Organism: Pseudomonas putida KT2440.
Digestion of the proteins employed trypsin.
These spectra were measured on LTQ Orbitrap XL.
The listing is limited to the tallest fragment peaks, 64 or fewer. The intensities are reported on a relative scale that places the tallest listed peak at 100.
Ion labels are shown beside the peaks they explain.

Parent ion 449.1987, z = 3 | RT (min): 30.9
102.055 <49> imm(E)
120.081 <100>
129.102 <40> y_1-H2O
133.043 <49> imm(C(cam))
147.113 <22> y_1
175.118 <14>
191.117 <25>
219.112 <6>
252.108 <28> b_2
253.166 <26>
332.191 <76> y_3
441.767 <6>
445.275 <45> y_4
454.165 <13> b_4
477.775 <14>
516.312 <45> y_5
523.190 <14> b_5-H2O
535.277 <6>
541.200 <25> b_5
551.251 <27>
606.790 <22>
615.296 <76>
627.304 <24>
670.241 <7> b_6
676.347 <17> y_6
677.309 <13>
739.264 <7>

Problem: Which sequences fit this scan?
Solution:
1. NHSDSEC[Carbamidomethyl]AIGQK (prob. 0.99)

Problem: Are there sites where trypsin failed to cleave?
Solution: Count: 0.